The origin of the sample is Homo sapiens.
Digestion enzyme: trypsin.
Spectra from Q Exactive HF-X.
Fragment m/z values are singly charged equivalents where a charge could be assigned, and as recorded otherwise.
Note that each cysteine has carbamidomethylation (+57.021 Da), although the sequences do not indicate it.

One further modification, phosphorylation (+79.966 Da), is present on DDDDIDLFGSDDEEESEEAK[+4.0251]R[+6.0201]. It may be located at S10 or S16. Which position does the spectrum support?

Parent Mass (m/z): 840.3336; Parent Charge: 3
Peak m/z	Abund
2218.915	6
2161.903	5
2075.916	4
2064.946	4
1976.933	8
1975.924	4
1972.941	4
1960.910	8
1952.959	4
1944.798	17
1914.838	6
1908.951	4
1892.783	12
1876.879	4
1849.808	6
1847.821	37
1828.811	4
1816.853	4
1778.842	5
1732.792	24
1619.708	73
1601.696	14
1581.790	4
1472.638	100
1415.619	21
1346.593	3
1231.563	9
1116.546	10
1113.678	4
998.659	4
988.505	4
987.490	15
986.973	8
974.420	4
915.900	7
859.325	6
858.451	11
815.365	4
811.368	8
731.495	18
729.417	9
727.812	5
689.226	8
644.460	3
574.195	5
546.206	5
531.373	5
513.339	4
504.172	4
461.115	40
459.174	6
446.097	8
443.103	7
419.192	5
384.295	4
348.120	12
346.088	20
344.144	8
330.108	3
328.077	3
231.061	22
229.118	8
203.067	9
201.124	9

Fits S10, not S16: y7+ at 858.451, y8+ at 987.490 and y9+ at 1116.546. S10 carries the modification: DDDDIDLFGS[+79.9663]DDEEESEEAK[+4.0251]R[+6.0201].

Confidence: 0.99
Assignments:
* 201.12 = internal DI-CO
* 203.07 = a2+
* 229.12 = internal DI
* 231.06 = b2+
* 328.08 = b3-H2O+
* 344.14 = internal DDI
* 346.09 = b3+
* 384.30 = y3+
* 443.10 = b4-H2O+
* 459.17 = internal DDDI
* 461.12 = b4+
* 513.34 = y4+
* 546.21 = a5+
* 574.20 = b5+
* 689.23 = b6+
* 729.42 = y6+
* 858.45 = y7+
* 915.90 = y15++
* 987.49 = y8+
* 1116.55 = y9+
* 1231.56 = y10+
* 1346.59 = y11+
* 1415.62 = y12-H3PO4+
* 1472.64 = y13-H3PO4+
* 1619.71 = y14-H3PO4+
* 1732.79 = y15-H3PO4+
* 1847.82 = y16-H3PO4+
* 1960.91 = y17-H3PO4+
* 2075.92 = y18-H3PO4+